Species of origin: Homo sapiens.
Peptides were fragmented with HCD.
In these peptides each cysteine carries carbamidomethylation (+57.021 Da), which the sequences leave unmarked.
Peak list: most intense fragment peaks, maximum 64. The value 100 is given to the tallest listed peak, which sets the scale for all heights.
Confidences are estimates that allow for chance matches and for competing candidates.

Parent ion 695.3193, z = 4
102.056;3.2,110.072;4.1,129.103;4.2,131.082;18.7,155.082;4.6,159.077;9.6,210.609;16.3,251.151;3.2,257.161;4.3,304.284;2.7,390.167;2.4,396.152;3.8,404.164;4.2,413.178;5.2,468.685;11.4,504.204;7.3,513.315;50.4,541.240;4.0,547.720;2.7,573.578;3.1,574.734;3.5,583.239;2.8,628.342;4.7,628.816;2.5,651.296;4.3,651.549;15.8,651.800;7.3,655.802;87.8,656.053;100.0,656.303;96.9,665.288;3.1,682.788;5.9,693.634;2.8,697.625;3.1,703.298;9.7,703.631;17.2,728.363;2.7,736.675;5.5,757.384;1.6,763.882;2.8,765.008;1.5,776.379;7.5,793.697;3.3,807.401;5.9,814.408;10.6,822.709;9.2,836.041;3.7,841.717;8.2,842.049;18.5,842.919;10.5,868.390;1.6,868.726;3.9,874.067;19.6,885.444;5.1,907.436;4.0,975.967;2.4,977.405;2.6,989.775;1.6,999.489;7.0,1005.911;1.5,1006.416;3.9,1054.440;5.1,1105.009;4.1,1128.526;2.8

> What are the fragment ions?
513.315 y5 | 257.161 y5²⁺ | 628.342 y6 | 757.384 y7 | 814.408 y8 | 885.444 y9 | 999.489 y10 | 1128.526 y11 | 628.816 y12²⁺ | 728.363 y14²⁺ | 763.882 y15²⁺ | 807.401 y16²⁺ | 842.919 y17²⁺ | 907.436 y18²⁺ | 975.967 y19²⁺ | 736.675 y21³⁺ | 793.697 y23³⁺ | 822.709 y24³⁺ | 841.717 y25³⁺ | 874.067 y26³⁺ | 655.802 y26⁴⁺ | 159.077 b2 | 547.720 b11²⁺ | 583.239 b12²⁺ | 868.726 b27³⁺ | 131.082 a2 | 413.178 internal PGSGN | 102.056 immonium E | 110.072 immonium H | 656.053 y26⁴⁺ M+1 | 656.303 y26⁴⁺ M+2 | 842.049 y25³⁺ M+1

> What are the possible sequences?
SAPGSGNPCHEASAAQKENAGEDPGLAR
Reliability: 0.99
Alternatives: none close